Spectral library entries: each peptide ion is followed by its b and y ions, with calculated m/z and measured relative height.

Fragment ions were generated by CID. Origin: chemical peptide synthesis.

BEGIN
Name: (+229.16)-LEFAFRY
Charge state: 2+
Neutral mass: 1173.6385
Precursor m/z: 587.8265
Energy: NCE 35
# m/z	INTENSITY	Ion
182.081	0.040	y1
278.648	0.030	y4++
338.182	0.050	y2
343.254	0.290	b1
416.703	0.010	y6++
472.297	0.860	b2
485.251	0.130	y3
497.290	1.000	b6++
556.288	0.180	y4
619.365	0.370	b3
690.402	0.970	b4
703.356	0.660	y5
832.399	0.410	y6
837.471	0.600	b5
993.572	0.040	b6
END

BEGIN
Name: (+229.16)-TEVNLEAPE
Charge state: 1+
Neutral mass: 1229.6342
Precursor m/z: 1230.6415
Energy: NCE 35
# m/z	INTENSITY	Ion
460.260	0.070	b2
559.329	0.080	b3
673.372	0.200	b4
786.456	0.240	b5
915.498	0.820	b6
986.536	1.000	b7
1083.588	0.030	b8
END

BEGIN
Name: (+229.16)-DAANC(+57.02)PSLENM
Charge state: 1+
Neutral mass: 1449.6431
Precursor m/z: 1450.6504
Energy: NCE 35
# m/z	INTENSITY	Ion
416.234	0.050	b2
487.271	0.140	b3
601.314	0.360	b4
690.313	0.120	y6
761.345	0.850	b5
850.343	0.060	y7
858.398	0.070	b6
945.430	0.350	b7
964.386	0.020	y8
1035.423	0.010	y9
1058.514	0.490	b8
1106.460	0.060	y10
1187.556	1.000	b9
1301.599	0.700	b10
END

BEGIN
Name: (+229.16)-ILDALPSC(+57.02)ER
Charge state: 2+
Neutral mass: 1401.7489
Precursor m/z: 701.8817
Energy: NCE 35
# m/z	INTENSITY	Ion
343.254	0.180	b1
456.338	0.100	b2
464.192	0.010	y3
474.216	0.040	y8++
571.365	0.940	b3
642.402	0.230	b4
648.277	0.270	y5
755.486	0.420	b5
761.361	0.080	y6
832.398	1.000	y7
939.571	0.030	b7
947.425	0.180	y8
1060.509	0.300	y9
1099.602	0.010	b8
1228.645	0.080	b9
END

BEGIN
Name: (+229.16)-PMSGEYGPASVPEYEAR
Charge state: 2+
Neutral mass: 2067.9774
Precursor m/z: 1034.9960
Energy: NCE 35
# m/z	INTENSITY	Ion
375.199	0.050	y3
458.263	0.250	b2
538.262	0.250	y4
545.295	0.125	b3
602.317	0.175	b4
731.360	0.775	b5
734.341	0.050	y13++
764.357	1.000	y6
806.368	0.075	y15++
863.426	0.275	y7
871.888	0.050	y16++
894.423	0.500	b6
950.458	0.250	y8
951.444	0.700	b7
1021.495	0.075	y9
1048.497	0.025	b8
1118.548	0.350	y10
1119.534	0.675	b9
1175.569	0.575	y11
1206.566	0.325	b10
1305.635	0.500	b11
1338.632	0.350	y12
1467.675	0.050	y13
1524.697	0.075	y14
1531.730	0.100	b13
1611.729	0.100	y15
1694.793	0.100	b14
1823.836	0.050	b15
1894.873	0.050	b16
END